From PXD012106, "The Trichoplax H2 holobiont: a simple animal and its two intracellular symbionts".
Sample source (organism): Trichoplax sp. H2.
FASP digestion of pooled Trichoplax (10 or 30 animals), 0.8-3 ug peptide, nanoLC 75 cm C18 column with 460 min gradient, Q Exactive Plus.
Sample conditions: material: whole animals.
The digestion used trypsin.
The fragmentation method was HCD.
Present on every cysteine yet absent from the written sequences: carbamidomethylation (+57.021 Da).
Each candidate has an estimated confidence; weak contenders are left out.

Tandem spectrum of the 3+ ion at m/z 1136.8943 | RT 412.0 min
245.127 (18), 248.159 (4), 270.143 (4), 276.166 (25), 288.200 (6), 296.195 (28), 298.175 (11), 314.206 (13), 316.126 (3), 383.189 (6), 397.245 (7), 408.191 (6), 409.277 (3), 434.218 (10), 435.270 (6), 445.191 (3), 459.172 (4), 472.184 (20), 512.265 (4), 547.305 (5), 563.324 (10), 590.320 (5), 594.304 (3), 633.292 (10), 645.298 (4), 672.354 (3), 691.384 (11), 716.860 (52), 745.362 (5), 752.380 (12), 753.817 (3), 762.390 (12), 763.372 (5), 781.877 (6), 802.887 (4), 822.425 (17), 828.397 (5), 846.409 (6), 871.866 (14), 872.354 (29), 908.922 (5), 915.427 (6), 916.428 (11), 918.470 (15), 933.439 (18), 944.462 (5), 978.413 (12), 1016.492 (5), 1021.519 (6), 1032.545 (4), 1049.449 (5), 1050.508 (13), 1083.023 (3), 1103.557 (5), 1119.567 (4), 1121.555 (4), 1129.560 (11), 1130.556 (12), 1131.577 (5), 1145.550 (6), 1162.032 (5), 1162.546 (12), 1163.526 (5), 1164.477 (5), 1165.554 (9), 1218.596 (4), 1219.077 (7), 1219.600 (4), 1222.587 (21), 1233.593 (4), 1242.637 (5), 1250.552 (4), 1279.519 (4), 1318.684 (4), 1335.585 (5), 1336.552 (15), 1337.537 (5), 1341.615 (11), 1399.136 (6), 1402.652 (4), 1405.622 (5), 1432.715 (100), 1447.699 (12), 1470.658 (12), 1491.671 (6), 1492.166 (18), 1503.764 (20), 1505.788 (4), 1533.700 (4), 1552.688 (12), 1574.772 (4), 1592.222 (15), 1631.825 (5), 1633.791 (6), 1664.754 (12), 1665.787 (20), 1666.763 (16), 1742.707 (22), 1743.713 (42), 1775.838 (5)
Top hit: SPLVDKYDLSSLEDAGSGAAPLGDEVMQQFLR
ID confidence: very high, 99%
Chemical formula: C148H234N38O52S | Calculated monoisotopic mass: 3407.6555 Da | Precursor mass error: +1.6 ppm | Explained intensity: 37% | From protein: Uncharacterized protein (TRIADDRAFT_58361, B3S1W3) | Protein positions: 316-347 | Residues whose order the peaks leave open: S1-L3, K6-D8, L9-L12, G16-S17, P21-L22, D24-V26, L31-R32
Fragment matches: 288.200 y2, 298.175 b3, 383.189 int PLGD, 397.245 b4, 435.270 y3, 445.191 int SLED, 512.265 b5, 563.324 y4, 594.304 b11-H2O++, 691.384 y5, 716.860 y12++, 752.380 y13++, 781.877 b14++, 822.425 y6, 908.922 b18-H2O++, 915.427 y18-NH3++, 918.470 b8, 944.462 b19-H2O++, 1165.554 y9, 1222.587 y10, 1318.684 b12, 1432.715 y12, 1447.699 b13, 1503.764 y13, 1552.688 b30-NH3++, 1574.772 y14, 1631.825 y15, 1633.791 b15, 1775.838 y17